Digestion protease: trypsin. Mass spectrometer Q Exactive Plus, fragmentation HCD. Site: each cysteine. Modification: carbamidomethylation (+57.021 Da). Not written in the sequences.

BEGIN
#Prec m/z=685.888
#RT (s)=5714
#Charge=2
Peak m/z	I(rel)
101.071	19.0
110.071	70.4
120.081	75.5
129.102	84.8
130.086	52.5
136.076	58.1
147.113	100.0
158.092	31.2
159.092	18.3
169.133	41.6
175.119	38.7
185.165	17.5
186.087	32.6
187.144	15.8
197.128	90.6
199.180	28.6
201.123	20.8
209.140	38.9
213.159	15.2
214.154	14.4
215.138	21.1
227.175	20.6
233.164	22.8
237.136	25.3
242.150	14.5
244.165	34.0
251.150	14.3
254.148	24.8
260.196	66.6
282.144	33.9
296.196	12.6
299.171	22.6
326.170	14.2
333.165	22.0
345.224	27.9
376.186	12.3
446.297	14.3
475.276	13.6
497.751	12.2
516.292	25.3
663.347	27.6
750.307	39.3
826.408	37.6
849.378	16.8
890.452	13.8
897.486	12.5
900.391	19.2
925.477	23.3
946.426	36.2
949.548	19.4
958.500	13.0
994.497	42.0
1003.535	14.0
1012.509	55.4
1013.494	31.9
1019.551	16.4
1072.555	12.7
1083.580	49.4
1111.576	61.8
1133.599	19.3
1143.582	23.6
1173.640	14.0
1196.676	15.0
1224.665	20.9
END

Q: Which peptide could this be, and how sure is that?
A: TRYEIYVSVLK, high

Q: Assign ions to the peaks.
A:
129.102	y1-H2O
130.086	y1-NH3
136.076	Y immonium
147.113	y1
260.196	y2
446.297	y4
497.751	b8-H2O²⁺
663.347	b5
826.408	b6
897.486	a7
925.477	b7
994.497	b8-H2O
1012.509	b8
1083.580	a9
1111.576	b9
1224.665	b10

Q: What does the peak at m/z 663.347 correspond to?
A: Ion b5 is the peak at m/z 663.347: the first 5 residues (TRYEI), charge 1+.

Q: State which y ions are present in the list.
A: y1, y2 and y4.

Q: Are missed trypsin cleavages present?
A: 1: after R2.

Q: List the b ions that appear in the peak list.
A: b5, b6, b7, b8, b9 and b10.